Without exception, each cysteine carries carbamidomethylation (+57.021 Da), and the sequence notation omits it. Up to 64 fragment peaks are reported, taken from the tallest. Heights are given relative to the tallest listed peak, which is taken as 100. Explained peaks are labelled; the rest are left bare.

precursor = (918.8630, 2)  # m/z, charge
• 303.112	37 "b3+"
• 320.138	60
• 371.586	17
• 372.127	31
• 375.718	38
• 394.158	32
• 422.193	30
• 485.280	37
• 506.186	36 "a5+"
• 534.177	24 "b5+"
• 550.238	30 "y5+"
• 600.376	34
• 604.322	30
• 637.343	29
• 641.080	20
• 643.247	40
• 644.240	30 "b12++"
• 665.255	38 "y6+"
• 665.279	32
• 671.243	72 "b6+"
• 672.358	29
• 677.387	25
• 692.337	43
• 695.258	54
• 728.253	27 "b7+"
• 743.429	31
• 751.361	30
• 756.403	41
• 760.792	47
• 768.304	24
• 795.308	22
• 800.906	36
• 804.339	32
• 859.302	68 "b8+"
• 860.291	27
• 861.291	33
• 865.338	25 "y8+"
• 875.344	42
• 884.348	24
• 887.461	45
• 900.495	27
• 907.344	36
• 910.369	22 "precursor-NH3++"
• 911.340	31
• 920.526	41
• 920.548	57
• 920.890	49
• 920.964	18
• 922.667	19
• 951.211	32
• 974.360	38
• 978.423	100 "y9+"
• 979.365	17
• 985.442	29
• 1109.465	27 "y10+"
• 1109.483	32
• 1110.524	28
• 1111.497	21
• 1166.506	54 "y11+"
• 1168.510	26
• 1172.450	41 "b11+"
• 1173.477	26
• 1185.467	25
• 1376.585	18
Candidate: ACACAHGMLAEDGASCR
Chance of being right: 0.99
Precursor error: -3.1 ppm
Explained intensity: 28%
Bonds covered: 8 of 16
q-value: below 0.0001
From protein: Prolow-density lipoprotein receptor-related protein 1 (LRP1, Q07954)
Species: Homo sapiens

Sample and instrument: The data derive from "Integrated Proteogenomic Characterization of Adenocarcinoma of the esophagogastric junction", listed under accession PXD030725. The specimen is from Homo sapiens. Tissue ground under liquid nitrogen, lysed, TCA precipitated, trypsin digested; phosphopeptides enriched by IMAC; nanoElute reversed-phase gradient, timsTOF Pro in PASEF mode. The protease used was trypsin.